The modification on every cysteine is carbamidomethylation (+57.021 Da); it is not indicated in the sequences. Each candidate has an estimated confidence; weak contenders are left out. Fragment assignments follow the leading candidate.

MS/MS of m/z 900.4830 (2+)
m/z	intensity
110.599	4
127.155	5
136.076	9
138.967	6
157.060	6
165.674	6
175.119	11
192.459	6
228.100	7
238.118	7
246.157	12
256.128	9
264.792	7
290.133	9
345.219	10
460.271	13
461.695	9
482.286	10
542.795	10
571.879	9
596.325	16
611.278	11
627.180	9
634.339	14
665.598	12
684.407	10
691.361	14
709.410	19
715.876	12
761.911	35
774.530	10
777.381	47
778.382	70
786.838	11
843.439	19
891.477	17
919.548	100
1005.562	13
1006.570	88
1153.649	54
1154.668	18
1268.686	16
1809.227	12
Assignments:
ion	m/z
y1	175.119
y2	246.157
y3	345.219
y4	482.286
y5	596.325
y6	709.410
y8	919.548
y8 2+	460.271
y9	1006.570
y10	1153.649
y11 2+	634.339
y14 2+	761.911
y15 2+	843.439
p-NH3 2+	891.477
internal GPT-H2O	238.118
internal GPT	256.128
immonium Y	136.076
Peptide candidates: {"LYGPTNFSPIINHVAR isolated at M+1": "fairly high, 90%"}
Matched intensity: 56% | Protein match: Copine-3 (CPNE3, O75131) | Protein positions: 391-406 | Protein's organism: Homo sapiens | Observed mass: 1798.951 Da (M+1 peak)

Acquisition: The sample derives from Homo sapiens. The peptides come from proteins digested with trypsin. Fragment ions were generated by HCD.